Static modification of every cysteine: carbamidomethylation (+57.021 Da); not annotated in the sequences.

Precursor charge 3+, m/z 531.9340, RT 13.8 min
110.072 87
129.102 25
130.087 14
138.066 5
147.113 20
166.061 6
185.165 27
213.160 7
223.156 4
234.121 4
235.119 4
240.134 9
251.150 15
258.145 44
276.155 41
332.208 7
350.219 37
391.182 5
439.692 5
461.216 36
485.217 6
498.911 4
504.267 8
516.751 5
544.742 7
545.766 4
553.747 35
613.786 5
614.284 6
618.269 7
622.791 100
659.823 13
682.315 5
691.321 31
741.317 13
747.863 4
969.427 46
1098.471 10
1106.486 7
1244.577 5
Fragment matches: Imm-H at 110.072, y1-H2O at 129.102, y1-NH3 at 130.087, y1 at 147.113, a2 at 185.165, b2 at 213.160, int(LH-CO) at 223.156, int(HP) at 235.119, int(LH) at 251.150, y2-H2O at 258.145, y2 at 276.155, b3-H2O at 332.208, b3 at 350.219, y3 at 391.182, y11³⁺ at 461.216, y12³⁺ at 498.911, y4 at 504.267, y8²⁺ at 516.751, b9²⁺ at 545.766, y10-H2O²⁺ at 613.786, y10-NH3²⁺ at 614.284, y10²⁺ at 622.791, b11²⁺ at 659.823, y11-H2O²⁺ at 682.315, y11²⁺ at 691.321, int(PDREQD) at 741.317, y12²⁺ at 747.863, y10 at 1244.577
Call: VLHPDREQDLDEK
Confidence in the match: very strong
Mods: none; Calculated monoisotopic mass: 1592.7794 Da; Cleavages seen: 8 of 12; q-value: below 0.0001; Species: Photorhabdus laumondii; Residues whose order the peaks leave open: P4-D5, R6-D9

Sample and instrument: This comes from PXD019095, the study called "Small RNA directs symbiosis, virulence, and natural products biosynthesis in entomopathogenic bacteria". organism=Photorhabdus laumondii. Cleaved with trypsin. Acquisition was done on Q Exactive.